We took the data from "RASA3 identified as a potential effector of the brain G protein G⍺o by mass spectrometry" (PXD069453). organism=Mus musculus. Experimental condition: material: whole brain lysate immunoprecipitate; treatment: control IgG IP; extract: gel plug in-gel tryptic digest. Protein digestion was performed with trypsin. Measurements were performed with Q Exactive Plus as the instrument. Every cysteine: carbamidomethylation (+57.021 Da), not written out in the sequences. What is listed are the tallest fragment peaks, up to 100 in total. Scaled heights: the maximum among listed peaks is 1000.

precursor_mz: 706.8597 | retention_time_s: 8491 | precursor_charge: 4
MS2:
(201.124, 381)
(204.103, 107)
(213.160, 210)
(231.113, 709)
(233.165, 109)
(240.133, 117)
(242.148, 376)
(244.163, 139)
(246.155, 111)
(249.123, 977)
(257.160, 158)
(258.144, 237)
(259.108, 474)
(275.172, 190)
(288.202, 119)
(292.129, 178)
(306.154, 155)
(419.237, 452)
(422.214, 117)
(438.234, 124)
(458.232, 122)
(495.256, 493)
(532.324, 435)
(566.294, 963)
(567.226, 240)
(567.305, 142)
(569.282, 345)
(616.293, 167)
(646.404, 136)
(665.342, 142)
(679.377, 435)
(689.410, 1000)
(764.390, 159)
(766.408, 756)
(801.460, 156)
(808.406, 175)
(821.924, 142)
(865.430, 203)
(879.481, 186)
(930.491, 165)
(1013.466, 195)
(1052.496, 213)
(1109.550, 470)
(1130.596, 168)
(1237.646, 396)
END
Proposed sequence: EFGGGHIKDELFGTVKDDLSLAGYQK (0.90)
PTMs: none; Chemical formula: C127H194N32O41; Calculated mass: 2823.4079 Da; Mass error: +0.6 ppm; Bonds covered: 8 of 25; From protein: Twinfilin-2 (Twf2, Q9Z0P5); Residues: 111-136; Taxon: Mus musculus; Precursor neutral mass: 2823.410 Da; Order taken from the database: E1-V15, D17-L19, Q25-K26
Explained peaks: internal TV at 201.124, internal LAG at 242.148, a(2) at 249.123, y(2)-H2O at 257.160, y(2)-NH3 at 258.144, b(2)-H2O at 259.108, y(2) at 275.172, internal YQ at 292.129, y(3) at 438.234, y(4) at 495.256, y(5) at 566.294, b(6)-H2O at 567.226, y(6) at 679.377, y(7) at 766.408, b(8)-H2O at 808.406, y(10) at 1109.550, y(11) at 1237.646